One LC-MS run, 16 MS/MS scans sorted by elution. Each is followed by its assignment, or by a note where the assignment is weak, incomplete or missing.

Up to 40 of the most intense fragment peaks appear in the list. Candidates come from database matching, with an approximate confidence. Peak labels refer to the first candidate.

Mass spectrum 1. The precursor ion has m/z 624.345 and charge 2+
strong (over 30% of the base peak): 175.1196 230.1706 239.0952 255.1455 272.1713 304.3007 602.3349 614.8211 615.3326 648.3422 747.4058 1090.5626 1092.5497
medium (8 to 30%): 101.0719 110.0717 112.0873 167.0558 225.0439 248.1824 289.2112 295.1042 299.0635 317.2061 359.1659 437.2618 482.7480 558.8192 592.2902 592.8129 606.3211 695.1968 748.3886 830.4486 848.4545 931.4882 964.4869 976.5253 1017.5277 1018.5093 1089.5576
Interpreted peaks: 175.1196 y1 +R, 272.1713 y2 +P, 830.4486 y7, 931.4882 y8 +T, 317.2061 b1 +(+229.16)-S, 648.3422 b4 +TTE, 747.4058 b5 +V, 848.4545 b6 +T, 976.5253 b7 +Q, 255.1455 y2-NH3, 289.2112 a1, 615.3326 precursor-H2O++, 101.0719 imm(Q), 112.0873 imm(R-NH3), 230.1706 whole tag
Likeliest peptide: (+229.16)-STTEVTQPR
Conf.: almost certain, 99%
PTMs: a TMT 6/10/11-plex tag on the N-terminus | Backbone bonds with an ion: 7 of 8

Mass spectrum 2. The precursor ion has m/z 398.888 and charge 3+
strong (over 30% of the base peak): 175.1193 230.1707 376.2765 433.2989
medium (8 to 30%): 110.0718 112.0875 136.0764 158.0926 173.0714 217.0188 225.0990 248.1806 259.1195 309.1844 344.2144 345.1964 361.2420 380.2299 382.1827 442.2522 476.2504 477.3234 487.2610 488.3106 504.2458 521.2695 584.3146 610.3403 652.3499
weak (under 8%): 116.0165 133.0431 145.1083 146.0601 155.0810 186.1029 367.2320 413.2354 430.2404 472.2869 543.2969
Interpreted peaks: 175.1193 y1 +R, 430.2404 y4 +PAS, 487.2610 y5 +G, 584.3146 y6 +P, 345.1964 b1 +(+229.16)-D, 442.2522 b2 +P, 610.3403 b4 +PA, 158.0926 y1-NH3, 112.0875 imm(R-NH3), 230.1707 whole tag
Likeliest peptide: (+229.16)-DPPAPGPASR as its M+1 isotope
Conf.: almost certain, 99%
PTMs: a TMT 6/10/11-plex tag on the N-terminus | Backbone bonds with an ion: 6 of 9

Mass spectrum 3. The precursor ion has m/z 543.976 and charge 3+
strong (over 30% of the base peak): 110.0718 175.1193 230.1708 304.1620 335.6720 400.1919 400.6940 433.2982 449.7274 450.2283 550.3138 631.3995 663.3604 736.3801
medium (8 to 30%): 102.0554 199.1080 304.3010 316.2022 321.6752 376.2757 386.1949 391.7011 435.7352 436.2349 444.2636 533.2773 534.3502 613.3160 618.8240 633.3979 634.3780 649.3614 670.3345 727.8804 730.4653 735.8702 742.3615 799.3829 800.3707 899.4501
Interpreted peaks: 376.2757 y1 +K(+229.16), 433.2982 y2 +G, 534.3502 y3 +T, 631.3995 y4 +P, 316.2022 y4++, 730.4653 y5 +V, 533.2773 b3 +(+229.16)-TSD, 670.3345 b4 +H, 335.6720 b4++, 799.3829 b5 +E, 400.1919 b5++, 449.7274 b6++ +V, 102.0554 imm(E), 110.0718 imm(H), 230.1708 whole tag, 400.6940 b5++ 13C, 450.2283 b6++ 13C
Likeliest peptide: (+229.16)-TSDHEVVPTGK(+229.16) as its M+2 isotope
Conf.: almost certain, 99%
PTMs: a TMT 6/10/11-plex tag on the N-terminus and a TMT 6/10/11-plex tag on K11 | Backbone bonds with an ion: 8 of 10

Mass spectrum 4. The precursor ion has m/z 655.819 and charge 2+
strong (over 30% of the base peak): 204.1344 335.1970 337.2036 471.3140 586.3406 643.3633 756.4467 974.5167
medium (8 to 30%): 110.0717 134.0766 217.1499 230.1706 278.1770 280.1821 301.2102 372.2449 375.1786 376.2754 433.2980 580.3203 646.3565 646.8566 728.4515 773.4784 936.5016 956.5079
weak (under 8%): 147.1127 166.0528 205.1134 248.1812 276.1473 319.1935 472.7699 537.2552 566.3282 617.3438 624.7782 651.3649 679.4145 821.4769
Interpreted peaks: 166.0528 y1 +M(+15.99), 230.1706 whole tag
Likeliest peptide: (+229.16)-VAMQDATAQM(+15.99)
Conf.: less likely, 25%

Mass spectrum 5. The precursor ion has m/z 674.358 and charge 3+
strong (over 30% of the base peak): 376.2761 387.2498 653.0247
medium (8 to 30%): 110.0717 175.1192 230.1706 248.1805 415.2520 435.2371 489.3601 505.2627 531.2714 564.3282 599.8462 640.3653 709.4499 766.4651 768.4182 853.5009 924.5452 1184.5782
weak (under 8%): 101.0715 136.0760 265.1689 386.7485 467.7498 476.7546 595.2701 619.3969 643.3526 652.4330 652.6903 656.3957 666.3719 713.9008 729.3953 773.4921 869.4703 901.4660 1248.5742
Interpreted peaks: 175.1192 y1 +R, 435.2371 y3 +LM(+15.99), 595.2701 y4 +C(+57.02), 1248.5742 y10, 773.4921 b3 +(+229.16)-K(+229.16)AD, 387.2498 b3++, 564.3282 b6++ +PQE, 599.8462 b7++ +A, 713.9008 b9++ +IN(+0.98), 531.2714 y4-CH4SO, 1184.5782 y10-CH4SO, 653.0247 precursor-CH4SO+++, 101.0715 imm(Q), 230.1706 whole tag
Likeliest peptide: (+229.16)-K(+229.16)ADPQEAIN(+0.98)C(+57.02)LM(+15.99)R
Conf.: almost certain, 98%
PTMs: a TMT 6/10/11-plex tag on the N-terminus, a TMT 6/10/11-plex tag on K1, deamidation on N9, carbamidomethylation on C10 and oxidation on M12 | Backbone bonds with an ion: 6 of 12

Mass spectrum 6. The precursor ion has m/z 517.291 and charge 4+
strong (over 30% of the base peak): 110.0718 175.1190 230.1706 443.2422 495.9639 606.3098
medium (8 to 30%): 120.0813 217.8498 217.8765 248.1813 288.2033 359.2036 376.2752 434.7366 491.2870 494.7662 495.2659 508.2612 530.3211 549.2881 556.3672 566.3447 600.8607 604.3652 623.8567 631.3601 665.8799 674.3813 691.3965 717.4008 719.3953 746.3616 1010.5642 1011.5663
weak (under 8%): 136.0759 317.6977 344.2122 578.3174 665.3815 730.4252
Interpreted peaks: 376.2752 y1 +K(+229.16), 717.4008 y4 +PED, 359.2036 y4++, 566.3447 y6++ +GK(+229.16), 623.8567 y7++ +N(+0.98), 674.3813 y8++ +T, 549.2881 b3 +(+229.16)-DFG, 606.3098 b4 +G, 719.3953 b5 +I, 665.3815 y8-H2O++, 578.3174 a4, 691.3965 a5, 631.3601 int TN(+0.98)GK(+229.16), 120.0813 imm(F), 230.1706 whole tag, 665.8799 y8-H2O++ 13C
Likeliest peptide: (+229.16)-DFGGITN(+0.98)GK(+229.16)PEDK(+229.16)
Conf.: highly likely, 90%
PTMs: a TMT 6/10/11-plex tag on the N-terminus, deamidation on N7, a TMT 6/10/11-plex tag on K9 and a TMT 6/10/11-plex tag on K13 | Backbone bonds with an ion: 7 of 12

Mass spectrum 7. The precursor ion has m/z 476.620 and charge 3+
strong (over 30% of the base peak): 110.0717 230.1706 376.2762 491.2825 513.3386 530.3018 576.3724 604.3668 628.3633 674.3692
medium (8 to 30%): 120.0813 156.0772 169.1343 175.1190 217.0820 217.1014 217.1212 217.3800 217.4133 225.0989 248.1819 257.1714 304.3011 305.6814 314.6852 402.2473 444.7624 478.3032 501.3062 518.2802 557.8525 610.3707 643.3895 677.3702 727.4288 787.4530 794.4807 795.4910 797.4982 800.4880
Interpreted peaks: 376.2762 y1 +K(+229.16), 513.3386 y2 +H, 257.1714 y2++, 628.3633 y3 +N(+0.98), 314.6852 y3++, 727.4288 y4 +V, 491.2825 b2 +(+229.16)-FN, 604.3668 b3 +I, 800.4880 b5 +PV, 518.2802 b7-NH3++, 576.3724 a3, 110.0717 imm(H), 120.0813 imm(F), 230.1706 whole tag
Likeliest peptide: (+229.16)-FNIPVN(+0.98)HK(+229.16)
Conf.: almost certain, 99%
PTMs: a TMT 6/10/11-plex tag on the N-terminus, deamidation on N6 and a TMT 6/10/11-plex tag on K8 | Backbone bonds with an ion: 6 of 7

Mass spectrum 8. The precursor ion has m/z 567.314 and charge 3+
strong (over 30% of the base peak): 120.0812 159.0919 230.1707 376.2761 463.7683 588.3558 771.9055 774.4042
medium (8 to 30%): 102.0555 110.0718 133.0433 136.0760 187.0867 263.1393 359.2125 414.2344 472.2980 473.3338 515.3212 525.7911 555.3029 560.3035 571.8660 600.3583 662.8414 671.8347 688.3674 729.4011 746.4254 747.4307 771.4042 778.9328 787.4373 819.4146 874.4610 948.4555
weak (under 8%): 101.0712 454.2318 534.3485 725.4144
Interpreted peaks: nothing assigned
Likeliest peptide: no reliable match

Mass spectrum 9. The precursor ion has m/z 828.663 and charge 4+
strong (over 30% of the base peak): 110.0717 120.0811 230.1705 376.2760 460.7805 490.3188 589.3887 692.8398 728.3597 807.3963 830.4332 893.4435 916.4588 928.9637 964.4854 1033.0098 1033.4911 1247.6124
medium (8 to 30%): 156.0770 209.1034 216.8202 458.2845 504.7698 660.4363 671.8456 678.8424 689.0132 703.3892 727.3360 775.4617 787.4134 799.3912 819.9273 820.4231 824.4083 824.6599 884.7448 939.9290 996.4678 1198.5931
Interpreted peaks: 376.2760 y1 +K(+229.16), 490.3188 y2 +N, 589.3887 y3 +V, 775.4617 y5 +DA, 893.4435 y14++, 928.9637 y15++ +A, 964.4854 y16++ +A, 1033.0098 y17++ +H, 689.0132 y17+++, 1198.5931 y20++ +PYA, 799.3912 y20+++, 458.2845 b2 +(+229.16)-ID, 787.4134 b5 +SNQ, 916.4588 b6 +E, 1247.6124 b9 +PYA, 692.8398 b10++ +H, 728.3597 b11++ +A, 807.3963 b13++ +AS, 939.9290 b15++ +E(+21.98)N, 996.4678 b16++ +I, 824.4083 precursor-NH3++++, 209.1034 int AH, 110.0717 imm(H), 120.0811 imm(F), 230.1705 whole tag, 824.6599 precursor-NH3++++ 13C
Likeliest peptide: (+229.16)-IDSNQEPYAHAASENIPATFEDAVNK(+229.16) plus a sodium ion in place of a proton (+21.982 Da), site not determined
Conf.: highly likely, 90%

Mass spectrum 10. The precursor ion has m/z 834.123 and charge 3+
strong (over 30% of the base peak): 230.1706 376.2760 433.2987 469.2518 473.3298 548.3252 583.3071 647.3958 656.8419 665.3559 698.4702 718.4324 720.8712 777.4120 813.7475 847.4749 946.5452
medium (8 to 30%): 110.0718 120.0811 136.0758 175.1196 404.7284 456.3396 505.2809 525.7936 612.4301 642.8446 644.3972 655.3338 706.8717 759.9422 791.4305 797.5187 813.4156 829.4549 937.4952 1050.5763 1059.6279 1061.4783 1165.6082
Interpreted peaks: 376.2760 y1 +K(+229.16), 433.2987 y2 +G, 548.3252 y3 +D, 647.3958 y4 +V, 718.4324 y5 +A, 847.4749 y6 +E, 946.5452 y7 +V, 1059.6279 y8 +L, 404.7284 b5++, 937.4952 b6 +E, 469.2518 b6++, 1050.5763 b7 +I, 525.7936 b7++, 1165.6082 b8 +D, 583.3071 b8++, 656.8419 b9++ +F, 720.8712 b10++ +Q, 777.4120 b11++ +L, 791.4305 b5-NH3, 110.0718 imm(H), 120.0811 imm(F), 230.1706 whole tag
Likeliest peptide: (+229.16)-ALHEQEIDFQLVEAVDGK(+229.16) as its M+1 isotope
Conf.: almost certain, 99%
PTMs: a TMT 6/10/11-plex tag on the N-terminus and a TMT 6/10/11-plex tag on K18 | Backbone bonds with an ion: 13 of 17

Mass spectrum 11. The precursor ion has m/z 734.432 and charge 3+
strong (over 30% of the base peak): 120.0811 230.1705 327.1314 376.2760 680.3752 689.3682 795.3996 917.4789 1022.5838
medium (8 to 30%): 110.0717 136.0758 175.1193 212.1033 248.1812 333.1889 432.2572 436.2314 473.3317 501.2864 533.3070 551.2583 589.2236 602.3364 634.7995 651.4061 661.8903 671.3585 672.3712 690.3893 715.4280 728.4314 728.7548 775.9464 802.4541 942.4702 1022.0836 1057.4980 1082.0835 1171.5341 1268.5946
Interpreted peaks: 376.2760 y1 +K(+229.16), 651.4061 y3 +FQ, 661.8903 b7++, 775.9464 b9++ +LD, 728.4314 precursor-H2O+++, 728.7548 precursor-NH3+++, 120.0811 imm(F), 230.1705 whole tag
Likeliest peptide: (+229.16)-LQTLK(+229.16)EELDFQK(+229.16) + a sodium ion in place of a proton (+21.982 Da) (site open)
Conf.: less likely, 25%

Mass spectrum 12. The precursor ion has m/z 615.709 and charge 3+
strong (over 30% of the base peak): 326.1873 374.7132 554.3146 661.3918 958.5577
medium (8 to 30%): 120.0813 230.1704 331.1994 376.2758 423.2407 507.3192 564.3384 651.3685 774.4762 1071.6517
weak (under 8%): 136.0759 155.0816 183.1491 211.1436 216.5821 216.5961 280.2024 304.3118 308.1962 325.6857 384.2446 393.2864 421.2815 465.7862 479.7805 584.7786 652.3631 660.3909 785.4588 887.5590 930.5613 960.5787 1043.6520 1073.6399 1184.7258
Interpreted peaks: 376.2758 y1 +K(+229.16), 507.3192 y2 +M, 564.3384 y3 +G, 661.3918 y4 +P, 331.1994 y4++, 774.4762 y5 +L, 887.5590 y6 +I, 384.2446 b2 +(+229.16)-GP, 554.3146 b4 +P(+15.99)G, 651.3685 b5 +P, 958.5577 b8 +PPL, 1071.6517 b9 +I, 1184.7258 b10 +L, 930.5613 a8, 1043.6520 a9, 155.0816 int GP, 183.1491 int PL-CO, 211.1436 int PL, 308.1962 int PPL, 421.2815 int PPLI, 230.1704 whole tag
Likeliest peptide: (+229.16)-GPP(+15.99)GPPPLILPGMK(+229.16)
Conf.: more likely than not, 75%

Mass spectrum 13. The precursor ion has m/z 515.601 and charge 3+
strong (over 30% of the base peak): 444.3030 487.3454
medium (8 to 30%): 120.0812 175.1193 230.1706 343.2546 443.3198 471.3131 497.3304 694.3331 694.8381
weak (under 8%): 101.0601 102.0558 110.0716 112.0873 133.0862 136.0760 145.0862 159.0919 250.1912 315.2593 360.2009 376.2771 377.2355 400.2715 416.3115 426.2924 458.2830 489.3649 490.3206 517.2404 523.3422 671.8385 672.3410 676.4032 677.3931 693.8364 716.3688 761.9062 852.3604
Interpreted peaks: 175.1193 y1 +R, 360.2009 y3 +NA, 377.2355 b1 +(+229.16)-F, 490.3206 b2 +L, 676.4032 b3 +W, 852.3604 y8-NH3, 112.0873 imm(R-NH3), 120.0812 imm(F), 159.0919 imm(W), 230.1706 whole tag
Likeliest peptide: (+229.16)-FLWPGFGENAR, carrying a sodium ion in place of a proton (+21.982 Da) at an undetermined site
Conf.: less likely, 35%

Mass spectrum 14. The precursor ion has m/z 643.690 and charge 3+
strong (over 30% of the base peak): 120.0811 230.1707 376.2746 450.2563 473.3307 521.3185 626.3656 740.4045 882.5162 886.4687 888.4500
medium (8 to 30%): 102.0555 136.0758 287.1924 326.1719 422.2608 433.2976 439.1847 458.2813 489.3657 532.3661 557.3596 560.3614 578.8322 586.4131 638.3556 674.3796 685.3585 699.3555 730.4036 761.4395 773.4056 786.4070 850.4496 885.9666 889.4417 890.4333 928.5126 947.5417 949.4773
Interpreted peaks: 376.2746 y1 +K(+229.16), 433.2976 y2 +G, 532.3661 y3 +V, 578.8322 y8++, 740.4045 y11++ +PPE, 287.1924 b1 +(+229.16)-G, 450.2563 b2 +Y, 773.4056 b5 +PPE, 422.2608 a2, 102.0555 imm(E), 120.0811 imm(F), 136.0758 imm(Y), 230.1707 whole tag
Likeliest peptide: (+229.16)-GYPPEDIFNLVGK(+229.16) plus a sodium ion in place of a proton (+21.982 Da), site not determined
Conf.: highly likely, 90%

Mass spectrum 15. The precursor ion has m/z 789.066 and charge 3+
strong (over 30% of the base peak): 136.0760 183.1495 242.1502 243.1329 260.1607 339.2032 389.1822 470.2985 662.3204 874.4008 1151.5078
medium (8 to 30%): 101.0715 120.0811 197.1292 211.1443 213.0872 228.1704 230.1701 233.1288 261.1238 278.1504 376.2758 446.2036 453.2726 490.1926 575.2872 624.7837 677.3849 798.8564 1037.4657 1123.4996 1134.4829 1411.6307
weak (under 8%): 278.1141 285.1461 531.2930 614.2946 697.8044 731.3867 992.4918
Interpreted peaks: 260.1607 y2 +QL, 470.2985 y4 +PL, 575.2872 b3 +(+229.16)-EES, 662.3204 b4 +S, 874.4008 b6 +PD, 1037.4657 b7 +Y, 1151.5078 b8 +N, 1411.6307 b10 +PY, 242.1502 y2-H2O, 243.1329 y2-NH3, 453.2726 y4-NH3, 1134.4829 b8-NH3, 183.1495 int PL-CO, 197.1292 int VP, 211.1443 int PL, 213.0872 int PD, 233.1288 int PY-CO, 261.1238 int PY, 278.1141 int YN, 339.2032 int PLQ, 389.1822 int PYQ, 446.2036 int PYQG, 490.1926 int PDYN, 101.0715 imm(Q), 136.0760 imm(Y), 230.1701 whole tag
Likeliest peptide: (+229.16)-EESSPDYNPYQGISVPLQL
Conf.: highly likely, 90%
PTMs: a TMT 6/10/11-plex tag on the N-terminus | Backbone bonds with an ion: 8 of 18

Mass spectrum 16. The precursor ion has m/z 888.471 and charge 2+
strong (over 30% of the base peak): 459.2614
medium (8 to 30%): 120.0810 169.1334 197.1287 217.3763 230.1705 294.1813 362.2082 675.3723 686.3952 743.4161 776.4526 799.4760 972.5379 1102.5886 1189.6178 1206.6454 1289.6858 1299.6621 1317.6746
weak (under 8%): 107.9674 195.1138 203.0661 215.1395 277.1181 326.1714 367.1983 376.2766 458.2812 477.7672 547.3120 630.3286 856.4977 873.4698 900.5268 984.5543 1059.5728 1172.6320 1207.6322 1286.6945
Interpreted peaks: 362.2082 y3 +PVF, 459.2614 y4 +P, 458.2812 b2 +(+229.16)-LD, 686.3952 b4 +LD, 799.4760 b5 +L, 900.5268 b6 +T, 1102.5886 b8 +SD, 1189.6178 b9 +S, 1317.6746 b10 +Q, 1299.6621 b10-H2O, 1289.6858 a10, 169.1334 int PV-CO, 195.1138 int PP, 197.1287 int PV, 203.0661 int SD, 215.1395 int LT, 294.1813 int PPV, 120.0810 imm(F), 230.1705 whole tag
Likeliest peptide: (+229.16)-LDLDLTSDSQPPVF
Conf.: almost certain, 99%
PTMs: a TMT 6/10/11-plex tag on the N-terminus | Backbone bonds with an ion: 8 of 13

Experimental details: Organism: Rattus norvegicus. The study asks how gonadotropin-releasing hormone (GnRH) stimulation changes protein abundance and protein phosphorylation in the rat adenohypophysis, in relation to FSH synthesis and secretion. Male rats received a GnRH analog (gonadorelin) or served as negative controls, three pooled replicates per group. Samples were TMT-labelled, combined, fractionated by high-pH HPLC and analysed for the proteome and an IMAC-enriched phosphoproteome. Experimental condition: material: adenohypophysis; multiplexed conditions: negative control and GnRH (gonadorelin) treated. Proteins were subjected to digestion with trypsin. Note that the data were acquired on Q Exactive HF with HCD fragmentation.